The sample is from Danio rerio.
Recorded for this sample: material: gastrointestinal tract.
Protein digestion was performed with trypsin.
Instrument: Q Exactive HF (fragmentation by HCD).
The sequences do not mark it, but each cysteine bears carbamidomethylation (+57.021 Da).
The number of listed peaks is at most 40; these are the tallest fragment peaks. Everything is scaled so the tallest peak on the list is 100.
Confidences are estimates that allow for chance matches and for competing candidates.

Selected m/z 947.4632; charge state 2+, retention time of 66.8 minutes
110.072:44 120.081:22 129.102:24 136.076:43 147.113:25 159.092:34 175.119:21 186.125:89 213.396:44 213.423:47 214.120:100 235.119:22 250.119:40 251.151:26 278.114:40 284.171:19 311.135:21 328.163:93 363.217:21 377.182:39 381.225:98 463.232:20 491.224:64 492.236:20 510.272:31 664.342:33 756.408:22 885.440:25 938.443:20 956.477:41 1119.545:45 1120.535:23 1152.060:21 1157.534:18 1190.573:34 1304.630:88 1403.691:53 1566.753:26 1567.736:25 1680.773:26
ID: NVNYVNAYAEFVEPHK
How sure: 99%
Runners-up: none
Precursor error: +3.2 ppm
Intensity explained: 78%
Precursor neutral mass: 1892.912 Da
Marked peaks: 110.072 [Imm-H] | 120.081 [Imm-F] | 129.102 [y1-H2O] | 136.076 [Imm-Y] | 147.113 [y1] | 186.125 [a2] | 214.120 [b2] | 235.119 [PH internal] | 250.119 [NY-CO internal] | 278.114 [NY internal] | 284.171 [y2] | 311.135 [b3-NH3] | 328.163 [b3] | 377.182 [VNY internal] | 381.225 [y3] | 463.232 [a4] | 491.224 [b4] | 510.272 [y4] | 756.408 [y6] | 885.440 [y7] | 938.443 [b8] | 956.477 [y8] | 1119.545 [y9] | 1190.573 [y10] | 1304.630 [y11] | 1403.691 [y12] | 1566.753 [y13] | 1680.773 [y14]